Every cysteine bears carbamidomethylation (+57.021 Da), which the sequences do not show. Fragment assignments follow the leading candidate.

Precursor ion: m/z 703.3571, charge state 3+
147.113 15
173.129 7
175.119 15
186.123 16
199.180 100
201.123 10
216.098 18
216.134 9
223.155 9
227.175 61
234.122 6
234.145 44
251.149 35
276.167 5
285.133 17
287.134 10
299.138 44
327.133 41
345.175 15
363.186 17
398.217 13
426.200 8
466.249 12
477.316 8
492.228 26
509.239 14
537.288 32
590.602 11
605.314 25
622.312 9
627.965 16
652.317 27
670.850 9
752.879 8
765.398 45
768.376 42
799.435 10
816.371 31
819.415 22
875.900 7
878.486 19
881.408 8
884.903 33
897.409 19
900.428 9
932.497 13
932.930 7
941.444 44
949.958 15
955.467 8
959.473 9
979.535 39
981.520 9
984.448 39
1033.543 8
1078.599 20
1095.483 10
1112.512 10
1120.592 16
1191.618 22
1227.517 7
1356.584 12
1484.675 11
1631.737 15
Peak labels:
147.113	y1
234.145	y2
363.186	y3
492.228	y4
605.314	y5
768.376	y6
897.409	y7
984.448	y8
1112.512	y9
1356.584	y11
1484.675	y12
1631.737	y13
816.371	y13^2
884.903	y14^2
941.444	y15^2
627.965	y15^3
227.175	b2
477.316	b4
670.850	b11^2
216.134	y2-H2O
345.175	y3-H2O
1095.483	y9-NH3
875.900	y14-H2O^2
932.930	y15-NH3^2
979.535	b8-NH3
199.180	a2
216.098	internal QS
223.155	internal LH-CO
251.149	internal LH
285.133	internal HF
398.217	internal LHF
Matches:
#1 IILHFKEDQSEYLEESK - 99%
Modified residues: none
Chemical formula: C95H146N22O32
Mass error: +1.0 ppm
Share of listed intensity explained: 60%
Bonds covered: 14 of 16
Order not shown by the fragments: E7-D8

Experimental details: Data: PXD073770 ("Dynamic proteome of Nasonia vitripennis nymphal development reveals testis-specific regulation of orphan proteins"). The biological material was derived from Nasonia vitripennis. enzyme=trypsin. Run on Q Exactive HF.